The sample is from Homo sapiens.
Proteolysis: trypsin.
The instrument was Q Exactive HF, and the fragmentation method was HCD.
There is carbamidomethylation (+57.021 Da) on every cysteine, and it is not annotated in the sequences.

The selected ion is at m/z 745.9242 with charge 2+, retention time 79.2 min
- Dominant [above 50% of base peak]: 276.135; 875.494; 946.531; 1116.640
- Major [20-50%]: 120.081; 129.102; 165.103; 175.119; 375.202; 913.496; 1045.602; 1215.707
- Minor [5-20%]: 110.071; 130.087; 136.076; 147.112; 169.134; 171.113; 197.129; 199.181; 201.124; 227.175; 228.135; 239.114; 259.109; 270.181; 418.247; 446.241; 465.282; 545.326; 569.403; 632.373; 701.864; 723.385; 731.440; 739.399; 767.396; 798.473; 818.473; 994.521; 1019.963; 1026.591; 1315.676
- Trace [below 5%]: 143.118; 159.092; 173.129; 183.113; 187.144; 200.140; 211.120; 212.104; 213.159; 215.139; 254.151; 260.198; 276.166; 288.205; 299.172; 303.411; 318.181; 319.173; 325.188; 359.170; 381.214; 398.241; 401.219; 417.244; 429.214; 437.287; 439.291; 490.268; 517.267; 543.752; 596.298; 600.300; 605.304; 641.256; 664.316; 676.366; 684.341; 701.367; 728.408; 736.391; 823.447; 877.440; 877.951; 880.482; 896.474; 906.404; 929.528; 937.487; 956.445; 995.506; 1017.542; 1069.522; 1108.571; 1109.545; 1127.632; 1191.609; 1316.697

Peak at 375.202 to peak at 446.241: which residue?
The interval measures 71.039 and matches alanine (A), residue mass 71.037.

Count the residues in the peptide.
It has 15 residues.

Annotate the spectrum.
120.081 [Imm-F] | 143.118 [internal-VA-CO] | 171.113 [internal-VA] | 173.129 [internal-VT-CO] | 175.119 [y1] | 183.113 [internal-VT-H2O] | 200.140 [internal-QV-CO] | 201.124 [internal-VT] | 213.159 [internal-LV] | 228.135 [internal-QV] | 259.109 [b2-NH3] | 270.181 [internal-VAV] | 276.135 [b2] | 276.166 [y2] | 299.172 [internal-QVA] | 375.202 [b3] | 398.241 [internal-QVAV] | 418.247 [a4] | 429.214 [b4-NH3] | 446.241 [b4] | 632.373 [y6] | 731.440 [y7] | 818.473 [y8] | 875.494 [y9] | 946.531 [y10] | 1045.602 [y11] | 1116.640 [y12] | 1215.707 [y13]

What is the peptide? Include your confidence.
FQVAVAGSVSGLVTR
How sure: 99%

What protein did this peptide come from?
Mitochondrial thiamine pyrophosphate carrier (SLC25A19, Q9HC21), residues 16 to 30.

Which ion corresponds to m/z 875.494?
The annotation at m/z 875.494 is y9, which stands for the last 9 residues (GSVSGLVTR), charge 1+.

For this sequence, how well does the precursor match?
The calculated m/z is 745.9199, so the error is +5.7 ppm.